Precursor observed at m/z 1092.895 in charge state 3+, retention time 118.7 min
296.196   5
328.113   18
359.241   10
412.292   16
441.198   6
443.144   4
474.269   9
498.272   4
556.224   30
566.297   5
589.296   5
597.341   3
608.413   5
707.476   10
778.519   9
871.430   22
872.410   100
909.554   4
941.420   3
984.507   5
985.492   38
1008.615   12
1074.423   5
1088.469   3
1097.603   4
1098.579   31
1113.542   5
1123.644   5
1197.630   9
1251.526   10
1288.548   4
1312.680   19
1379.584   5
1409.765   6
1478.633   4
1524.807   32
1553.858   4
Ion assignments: 359.241 -> y3, 474.269 -> y4, 589.296 -> y5, 872.410 -> y8, 985.492 -> y9, 1098.579 -> y10, 1197.630 -> y11, 1312.680 -> y12, 412.292 -> b4, 608.413 -> b6, 707.476 -> b7, 778.519 -> b8, 909.554 -> b9, 1008.615 -> b10, 1123.644 -> b11, 1409.765 -> b14, 1524.807 -> b15, 296.196 -> b6-NH3 2+, 328.113 -> internal DPD, 441.198 -> internal PDDI, 498.272 -> internal PVVAM, 556.224 -> internal PDDID, 597.341 -> internal PVVAMV
Call: KLGIPVVAMVDTNADPDDIDVIIPAN[Deamidated]DDAIR (0.95)
Mods: deamidation on N26
Monoisotopic mass: 3275.6595 Da
Intensity explained: 82%
Observed mass: 3275.663 Da

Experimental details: The biological material was derived from Streptococcus mutans serotype C. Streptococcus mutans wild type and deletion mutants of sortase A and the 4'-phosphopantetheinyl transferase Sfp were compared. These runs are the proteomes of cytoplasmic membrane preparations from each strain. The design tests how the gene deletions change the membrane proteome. The sample was digested using trypsin. Tandem mass spectra were obtained on Q Exactive HF.